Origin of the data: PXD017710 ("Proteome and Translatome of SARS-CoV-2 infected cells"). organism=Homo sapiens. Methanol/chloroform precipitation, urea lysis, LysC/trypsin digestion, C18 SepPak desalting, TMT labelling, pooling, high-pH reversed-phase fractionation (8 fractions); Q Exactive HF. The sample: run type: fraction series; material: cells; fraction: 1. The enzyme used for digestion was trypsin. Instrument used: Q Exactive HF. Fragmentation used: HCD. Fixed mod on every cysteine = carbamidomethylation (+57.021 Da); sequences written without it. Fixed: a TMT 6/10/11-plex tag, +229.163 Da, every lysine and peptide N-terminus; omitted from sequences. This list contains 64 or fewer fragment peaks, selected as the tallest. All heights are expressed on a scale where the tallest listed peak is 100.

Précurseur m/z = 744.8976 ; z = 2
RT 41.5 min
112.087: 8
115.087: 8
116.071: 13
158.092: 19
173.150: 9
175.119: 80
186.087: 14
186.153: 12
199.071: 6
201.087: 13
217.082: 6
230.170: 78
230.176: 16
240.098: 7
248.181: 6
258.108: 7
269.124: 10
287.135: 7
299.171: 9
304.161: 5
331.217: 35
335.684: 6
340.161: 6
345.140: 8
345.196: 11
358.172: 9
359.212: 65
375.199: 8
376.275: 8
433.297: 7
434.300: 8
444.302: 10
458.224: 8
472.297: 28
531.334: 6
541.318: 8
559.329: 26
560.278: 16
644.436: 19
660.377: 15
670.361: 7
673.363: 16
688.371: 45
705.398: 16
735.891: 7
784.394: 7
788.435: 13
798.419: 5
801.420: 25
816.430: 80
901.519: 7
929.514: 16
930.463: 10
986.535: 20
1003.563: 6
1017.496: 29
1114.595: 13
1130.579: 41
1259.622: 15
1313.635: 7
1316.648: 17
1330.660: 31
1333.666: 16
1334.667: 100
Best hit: ELSEQLGQAER (firm)
Calculated monoisotopic mass: 1487.7783 Da | Error: +1.6 ppm | Bonds covered: 10 of 10 | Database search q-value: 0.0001 | Protein match: Epiplakin (EPPK1, P58107) | Organism: Homo sapiens
Labelled peaks: 175.119 (y1), 304.161 (y2), 375.199 (y3), 560.278 (y5), 673.363 (y6), 801.420 (y7), 930.463 (y8), 1017.496 (y9), 1130.579 (y10), 359.212 (b1), 472.297 (b2), 559.329 (b3), 688.371 (b4), 816.430 (b5), 929.514 (b6), 986.535 (b7), 1114.595 (b8), 158.092 (y1-NH3), 287.135 (y2-NH3), 358.172 (y3-NH3), 784.394 (y7-NH3), 541.318 (b3-H2O), 670.361 (b4-H2O), 798.419 (b5-H2O), 331.217 (a1), 444.302 (a2), 531.334 (a3), 660.377 (a4), 788.435 (a5), 901.519 (a6), 735.891 (p-H2O²⁺), 186.087 (internal-GQ), 199.071 (internal-SE-H2O), 201.087 (internal-AE), 217.082 (internal-SE), 240.098 (internal-EQ-H2O), 258.108 (internal-EQ), 299.171 (internal-QLG), 345.140 (internal-SEQ), 458.224 (internal-LSEQ), 112.087 (Imm-R-NH3), 230.170 (cleaved tag)